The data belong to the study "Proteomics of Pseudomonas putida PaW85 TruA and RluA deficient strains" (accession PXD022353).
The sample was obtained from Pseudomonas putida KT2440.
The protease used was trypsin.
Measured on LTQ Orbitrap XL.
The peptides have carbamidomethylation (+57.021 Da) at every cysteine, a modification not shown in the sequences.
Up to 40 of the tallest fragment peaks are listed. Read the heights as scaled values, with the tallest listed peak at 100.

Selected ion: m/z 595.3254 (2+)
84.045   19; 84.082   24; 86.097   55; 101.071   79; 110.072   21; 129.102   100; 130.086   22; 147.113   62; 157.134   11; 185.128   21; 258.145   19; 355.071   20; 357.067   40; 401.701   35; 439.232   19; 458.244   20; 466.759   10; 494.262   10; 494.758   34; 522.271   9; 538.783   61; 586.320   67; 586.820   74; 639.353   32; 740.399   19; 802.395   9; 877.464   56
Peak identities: imm. Q-NH3 at 84.05, imm. K-NH3 at 84.08, imm. L/I at 86.10, imm. Q at 101.07, imm. H at 110.07, y1-H2O at 129.10, y1-NH3 at 130.09, y1 at 147.11, a2 at 157.13, b2 at 185.13, y2-NH3 at 258.15, b7++ at 401.70, y7++ at 439.23, b8++ at 458.24, y8-H2O++ at 494.26, b9++ at 522.27, y9++ at 538.78, prec-H2O++ at 586.32, prec-H2O++ isotope at 586.82, y5 at 639.35, y6 at 740.40, b7 at 802.40, y7 at 877.46
Top candidate: IAQHTHNLQK [almost certain, 99%]
Modified residues: none
Molecular formula: C51H84N18O15
Calculated mass: 1188.6364 Da
Precursor mass error: -0.1 ppm
Explained intensity: 89%
Protein: Heme iron utilization protein (PP_1358, Q88N58)
Position in protein: 75-84
Species: Pseudomonas putida
Stretches of unproven order: H6-N7